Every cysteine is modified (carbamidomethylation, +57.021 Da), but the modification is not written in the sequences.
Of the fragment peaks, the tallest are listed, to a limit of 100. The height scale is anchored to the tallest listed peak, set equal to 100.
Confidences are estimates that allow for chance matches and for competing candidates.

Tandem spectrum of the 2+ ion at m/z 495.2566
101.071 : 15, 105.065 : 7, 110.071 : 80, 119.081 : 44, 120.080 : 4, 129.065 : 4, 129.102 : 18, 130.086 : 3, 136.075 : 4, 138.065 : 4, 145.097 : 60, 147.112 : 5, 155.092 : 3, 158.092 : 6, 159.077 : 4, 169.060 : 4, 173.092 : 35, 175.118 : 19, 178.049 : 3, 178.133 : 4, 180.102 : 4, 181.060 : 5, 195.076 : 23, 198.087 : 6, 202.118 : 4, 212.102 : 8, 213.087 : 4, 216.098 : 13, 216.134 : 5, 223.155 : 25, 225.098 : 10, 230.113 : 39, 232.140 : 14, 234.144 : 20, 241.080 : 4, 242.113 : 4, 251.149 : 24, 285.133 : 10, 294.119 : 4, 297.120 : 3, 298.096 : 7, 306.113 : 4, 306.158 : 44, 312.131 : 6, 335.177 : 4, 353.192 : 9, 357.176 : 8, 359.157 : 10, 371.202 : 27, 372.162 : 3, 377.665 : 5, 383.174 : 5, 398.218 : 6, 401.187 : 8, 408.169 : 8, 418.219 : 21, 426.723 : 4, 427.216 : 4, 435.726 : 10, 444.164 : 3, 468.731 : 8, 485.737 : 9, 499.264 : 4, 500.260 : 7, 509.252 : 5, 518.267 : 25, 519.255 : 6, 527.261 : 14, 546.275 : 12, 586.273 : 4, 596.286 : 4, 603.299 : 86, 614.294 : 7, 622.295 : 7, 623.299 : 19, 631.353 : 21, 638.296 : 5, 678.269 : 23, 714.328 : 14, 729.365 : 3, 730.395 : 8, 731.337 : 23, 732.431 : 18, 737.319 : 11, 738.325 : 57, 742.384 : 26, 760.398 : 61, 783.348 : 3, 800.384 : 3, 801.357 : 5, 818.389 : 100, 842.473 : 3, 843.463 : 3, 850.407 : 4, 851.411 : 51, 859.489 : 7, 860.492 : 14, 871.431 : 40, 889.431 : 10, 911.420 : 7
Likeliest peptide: TQEIFHSK, probability 99%
Modified residues: none | Elemental formula: C44H68N12O14 | Theoretical neutral mass: 988.4978 Da | Intensity explained: 31% | Neutral mass: 988.499 Da | Residues the ladder does not order: T1-Q2
What each peak is:
ion	m/z
Q immonium	101.07
H immonium	110.07
F immonium	120.08
y1-H2O	129.10
y1-NH3	130.09
y1	147.11
a2	202.12
b2-H2O	212.10
b2-NH3	213.09
y2-H2O	216.13
b2	230.11
y2	234.14
y3-H2O	353.19
b3	359.16
y3	371.20
internal IFH	398.22
y7-H2O^2+	435.73
y4-H2O	500.26
y4	518.27
internal EIFH	527.26
y5	631.35
y6-H2O	742.38
y6	760.40
y7-NH3	871.43

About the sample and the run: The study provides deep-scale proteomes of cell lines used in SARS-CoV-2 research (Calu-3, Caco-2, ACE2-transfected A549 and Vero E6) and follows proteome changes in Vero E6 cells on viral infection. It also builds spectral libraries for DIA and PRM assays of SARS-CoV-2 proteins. The digest was prepared with trypsin. Mass spectrometer: Orbitrap Fusion Lumos.